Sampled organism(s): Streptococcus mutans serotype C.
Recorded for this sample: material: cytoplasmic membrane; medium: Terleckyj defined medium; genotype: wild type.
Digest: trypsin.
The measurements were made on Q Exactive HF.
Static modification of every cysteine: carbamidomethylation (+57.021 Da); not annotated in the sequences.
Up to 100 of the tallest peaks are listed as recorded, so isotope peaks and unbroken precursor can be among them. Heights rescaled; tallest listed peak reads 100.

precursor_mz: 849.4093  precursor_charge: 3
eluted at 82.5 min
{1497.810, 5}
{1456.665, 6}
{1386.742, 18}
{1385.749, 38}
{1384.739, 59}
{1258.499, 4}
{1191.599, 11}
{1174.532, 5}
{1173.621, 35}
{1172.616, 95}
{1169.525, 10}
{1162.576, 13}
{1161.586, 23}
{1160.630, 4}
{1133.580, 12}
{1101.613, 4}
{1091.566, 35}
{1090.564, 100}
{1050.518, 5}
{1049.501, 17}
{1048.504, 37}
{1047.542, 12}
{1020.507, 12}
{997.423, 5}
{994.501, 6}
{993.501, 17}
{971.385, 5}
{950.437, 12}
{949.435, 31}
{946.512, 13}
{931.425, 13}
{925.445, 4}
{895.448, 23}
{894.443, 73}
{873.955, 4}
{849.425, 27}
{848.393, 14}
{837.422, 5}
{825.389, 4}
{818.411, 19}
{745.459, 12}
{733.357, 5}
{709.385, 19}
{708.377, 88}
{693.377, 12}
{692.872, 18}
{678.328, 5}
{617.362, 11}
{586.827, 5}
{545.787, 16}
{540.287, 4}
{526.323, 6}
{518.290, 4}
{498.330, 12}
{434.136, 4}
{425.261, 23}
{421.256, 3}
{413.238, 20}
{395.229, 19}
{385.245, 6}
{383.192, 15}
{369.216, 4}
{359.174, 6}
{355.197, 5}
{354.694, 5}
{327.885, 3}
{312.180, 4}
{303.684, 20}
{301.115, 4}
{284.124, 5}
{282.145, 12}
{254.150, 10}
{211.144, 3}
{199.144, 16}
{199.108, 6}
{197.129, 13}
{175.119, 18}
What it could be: {"VVCTGDFKFDWTPVGEPADIHR": "99%"}
Theoretical neutral mass: 2545.2060 Da | Matched intensity: 43% | Cleavages seen: 13 of 21 | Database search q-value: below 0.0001 | Protein match: Ribonuclease J (rnj, A0AAX1K145) | Taxon: Streptococcus mutans | Stretches of unproven order: T4-D10, P17-A18
Assignments:
175.119  y1 +R
312.180  y2 +H
425.261  y3 +I
540.287  y4 +D
708.377  y6 +PA
354.694  y6²⁺
837.422  y7 +E
894.443  y8 +G
993.501  y9 +V
1090.564  y10 +P
545.787  y10²⁺
1191.599  y11 +T
1174.532  y20²⁺
199.144  b2 +VV
359.174  b3 +C
1169.525  b10
1456.665  b12 +WT
197.129  int(PV)
199.108  int(TP)
254.150  int(PVG)
284.124  int(GEP)
355.197  int(TPVG)
383.192  int(PVGE)
434.136  int(CTGD)
709.385  y6+i
895.448  y8+i
994.501  y9+i
1091.566  y10+i
Probable co-eluting peptide: RYANLDDTVIPDAENLKVTLER/3 at m/z 849.11, with y4 518.290, y5 617.362, b6 733.357, y6 745.459, b7 848.393, b8 949.435, b9 1048.504, b10 1161.586, y12 1384.739